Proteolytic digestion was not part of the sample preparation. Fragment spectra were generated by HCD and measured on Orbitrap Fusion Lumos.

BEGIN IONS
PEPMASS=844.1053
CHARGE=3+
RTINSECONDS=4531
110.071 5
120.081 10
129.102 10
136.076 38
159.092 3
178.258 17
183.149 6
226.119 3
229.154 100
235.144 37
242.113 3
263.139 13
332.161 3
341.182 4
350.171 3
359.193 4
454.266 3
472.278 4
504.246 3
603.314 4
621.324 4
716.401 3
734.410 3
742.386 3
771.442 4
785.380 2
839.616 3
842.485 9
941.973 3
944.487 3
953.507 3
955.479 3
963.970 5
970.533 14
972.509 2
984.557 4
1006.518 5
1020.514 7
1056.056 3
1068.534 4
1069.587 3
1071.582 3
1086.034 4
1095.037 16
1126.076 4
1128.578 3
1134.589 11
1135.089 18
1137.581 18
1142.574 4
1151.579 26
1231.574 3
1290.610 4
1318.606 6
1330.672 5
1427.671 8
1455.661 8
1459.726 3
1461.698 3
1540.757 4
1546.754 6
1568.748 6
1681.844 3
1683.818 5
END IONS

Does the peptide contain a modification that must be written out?
No.

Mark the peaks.
* 110.071 = immonium H
* 136.076 = immonium Y
* 229.154 = y2+
* 235.144 = a2+
* 263.139 = b2+
* 332.161 = b3-H2O+
* 350.171 = b3+
* 359.193 = VSAT internal
* 504.246 = b5-H2O+
* 603.314 = b6-H2O+
* 621.324 = b6+
* 716.401 = b7-H2O+
* 734.410 = b7+
* 771.442 = y7+
* 842.485 = y8+
* 953.507 = y9-NH3+
* 970.533 = y9+
* 984.557 = b9+
* 1069.587 = y10+
* 1071.582 = b10+
* 1086.034 = b21-H2O++
* 1095.037 = b21++
* 1126.076 = y22-NH3++
* 1134.589 = y22++
* 1135.089 = y22++ 13C
* 1142.574 = b22-H2O++
* 1151.579 = b22++
* 1330.672 = b13+
* 1459.726 = y14+
* 1461.698 = b14+
* 1546.754 = y15+
* 1683.818 = y16+

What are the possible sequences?
YVSATVILHSGSDMVQAERSGIPI 0.99

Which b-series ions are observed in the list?
b2, b3, b6, b7, b9, b10, b13, b14, b21 and b22.